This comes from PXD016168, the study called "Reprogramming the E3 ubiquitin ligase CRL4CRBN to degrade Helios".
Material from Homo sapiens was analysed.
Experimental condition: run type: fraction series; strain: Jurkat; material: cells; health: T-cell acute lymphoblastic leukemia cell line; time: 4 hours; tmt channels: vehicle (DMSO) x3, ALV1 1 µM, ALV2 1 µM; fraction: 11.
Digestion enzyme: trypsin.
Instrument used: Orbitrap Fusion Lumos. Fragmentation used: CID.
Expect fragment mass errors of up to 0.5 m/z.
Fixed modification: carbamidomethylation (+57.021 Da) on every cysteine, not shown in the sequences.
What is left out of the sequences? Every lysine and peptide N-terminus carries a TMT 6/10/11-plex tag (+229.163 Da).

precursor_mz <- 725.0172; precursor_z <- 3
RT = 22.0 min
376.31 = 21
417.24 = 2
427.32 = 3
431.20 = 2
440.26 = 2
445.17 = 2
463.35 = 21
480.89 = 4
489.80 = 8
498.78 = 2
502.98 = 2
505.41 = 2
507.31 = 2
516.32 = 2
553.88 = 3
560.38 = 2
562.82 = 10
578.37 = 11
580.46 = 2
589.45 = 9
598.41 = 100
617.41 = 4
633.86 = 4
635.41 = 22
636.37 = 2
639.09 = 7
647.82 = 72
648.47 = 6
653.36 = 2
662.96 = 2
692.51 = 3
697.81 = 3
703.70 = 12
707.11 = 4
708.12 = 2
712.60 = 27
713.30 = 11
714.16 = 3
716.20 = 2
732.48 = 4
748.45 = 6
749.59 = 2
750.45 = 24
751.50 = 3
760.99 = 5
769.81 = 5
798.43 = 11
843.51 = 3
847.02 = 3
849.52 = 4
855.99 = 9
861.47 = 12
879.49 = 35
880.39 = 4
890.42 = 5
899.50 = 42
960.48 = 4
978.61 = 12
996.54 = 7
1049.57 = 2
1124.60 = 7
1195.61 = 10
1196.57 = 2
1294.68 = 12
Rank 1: STSNETM[+15.9949]QAVEDGDSK
Confidence: 99%
Could also be: none
Modifications: oxidation on M7
Calculated mass: 2172.0258 Da
Cleavages seen: 11 of 15
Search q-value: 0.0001
Observed mass: 2172.030 Da
Order not fixed by the main ion series: S1-E5
Peak identities: 376.31 -> y1, 440.26 -> y6++, 463.35 -> y2, 489.80 -> y7++, 516.32 -> y8-H2O++, 553.88 -> b8-H2O++, 562.82 -> b8++, 578.37 -> y3, 589.45 -> y9++ or b9-H2O++, 598.41 -> b9++, 617.41 -> y4-H2O, 635.41 -> y4, 636.37 -> y4 isotope, 647.82 -> b10++, 712.60 -> b11++, 713.30 -> y11++, 732.48 -> y5-H2O, 748.45 -> b5, 749.59 -> b5 isotope, 750.45 -> y5, 751.50 -> y5 isotope, 760.99 -> b12-H2O++, 798.43 -> b13++, 847.02 -> b14-H2O++, 849.52 -> b6, 855.99 -> b14++, 861.47 -> y6-H2O, 879.49 -> y6, 880.39 -> y6 isotope, 890.42 -> b15-H2O++, 899.50 -> b15++, 960.48 -> y7-H2O, 978.61 -> y7, 996.54 -> b7, 1049.57 -> y8, 1124.60 -> b8, 1195.61 -> b9, 1196.57 -> b9 isotope, 1294.68 -> b10